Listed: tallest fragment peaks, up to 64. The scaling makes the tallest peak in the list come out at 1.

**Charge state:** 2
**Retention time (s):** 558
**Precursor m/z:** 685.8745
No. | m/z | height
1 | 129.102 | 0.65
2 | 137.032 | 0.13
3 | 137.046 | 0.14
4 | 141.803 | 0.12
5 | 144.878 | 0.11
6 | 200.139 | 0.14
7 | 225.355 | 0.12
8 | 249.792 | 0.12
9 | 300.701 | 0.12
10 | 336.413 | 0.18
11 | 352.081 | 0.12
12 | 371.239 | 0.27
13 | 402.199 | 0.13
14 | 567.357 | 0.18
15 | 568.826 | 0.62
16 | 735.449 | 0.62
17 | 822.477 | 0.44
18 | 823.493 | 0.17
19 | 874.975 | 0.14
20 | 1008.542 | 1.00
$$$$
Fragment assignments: 371.239 = y3 +PVR | 567.357 = y5 +PV | 735.449 = y7 +PA | 822.477 = y8 +S | 1008.542 = y10 +GE | 568.826 = y11 2+ +K | 200.139 = int. AK | 402.199 = int. KGES
Candidate peptides: {"YAKGESPAPVPVR": 0.99}
PTMs: none | Molecular formula: C62H99N17O18 | Intensity explained: 62% | Bonds covered: 6 of 12 | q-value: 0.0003 | Protein's organism: Eubacterium maltosivorans | Measured neutral mass: 1369.734 Da | Residues whose order the peaks leave open: Y1-A2, G4-E5, P7-A8, P9-V10, P11-R13

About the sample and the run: Derived from Eubacterium maltosivorans. Conditions of this sample: material: cells; medium: basal medium with 2.5 g/L peptone and 2.5 g/L yeast extract; treatment: carnitine; dose: 20 mM; time: late exponential phase. The peptides result from digestion with trypsin. Data were collected with HCD fragmentation on Orbitrap Exploris 480.